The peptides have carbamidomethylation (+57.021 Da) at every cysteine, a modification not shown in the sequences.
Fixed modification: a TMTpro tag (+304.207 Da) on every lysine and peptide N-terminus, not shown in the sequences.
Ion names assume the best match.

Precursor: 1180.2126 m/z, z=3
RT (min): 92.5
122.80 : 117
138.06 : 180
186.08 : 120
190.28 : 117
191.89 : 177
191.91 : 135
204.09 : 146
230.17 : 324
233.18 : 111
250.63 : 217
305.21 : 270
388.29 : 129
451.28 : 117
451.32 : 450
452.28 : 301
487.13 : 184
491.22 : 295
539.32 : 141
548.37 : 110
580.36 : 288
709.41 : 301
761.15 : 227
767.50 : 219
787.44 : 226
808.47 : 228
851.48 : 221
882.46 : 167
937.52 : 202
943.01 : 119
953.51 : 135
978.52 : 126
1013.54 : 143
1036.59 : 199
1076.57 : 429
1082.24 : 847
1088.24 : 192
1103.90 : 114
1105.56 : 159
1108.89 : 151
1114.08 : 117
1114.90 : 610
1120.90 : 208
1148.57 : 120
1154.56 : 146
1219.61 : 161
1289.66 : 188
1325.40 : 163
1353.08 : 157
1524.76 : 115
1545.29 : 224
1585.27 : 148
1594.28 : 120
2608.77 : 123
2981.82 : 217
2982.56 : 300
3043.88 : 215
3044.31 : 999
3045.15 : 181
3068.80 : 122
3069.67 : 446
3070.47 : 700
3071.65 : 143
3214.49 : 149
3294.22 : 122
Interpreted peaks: y1 (451.32), y2 (580.36), y3 (709.41), y4 (808.47), y5 (937.52), y6 (1036.59), b1 (452.28), b2 (539.32), b5 (882.46), b6 (953.51), b9²⁺ (787.44), b10²⁺ (851.48), b12-H3PO4²⁺ (943.01), b13-H3PO4²⁺ (978.52), intact tag (305.21)
Match: FSSQQASTKQS[+79.9663]NAS[+79.9663]S[+79.9663]DVEVEEK
How sure: very likely, 95%
Alternatives: none
Modifications: phosphorylation on S11, phosphorylation on S14 and phosphorylation on S15
Monoisotopic mass: 3537.6136 Da
Precursor mass error: +0.7 ppm
Matched intensity: 23%
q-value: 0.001
Protein: PC4 and SFRS1-interacting protein (Psip1, Q99JF8)
Protein positions: 92-113
Taxon: Mus musculus
Observed mass: 3537.616 Da
Order not fixed by the main ion series: S3-Q5, S7-K9, S11-D16

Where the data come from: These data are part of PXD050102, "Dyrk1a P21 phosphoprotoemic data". Sample: Mus musculus. Conditions of this sample: material: whole brain; time: postnatal day 21; extract: phosphopeptide immunoaffinity enrichment. The proteins were cleaved with trypsin. Spectra from Orbitrap Fusion, fragmentation method HCD.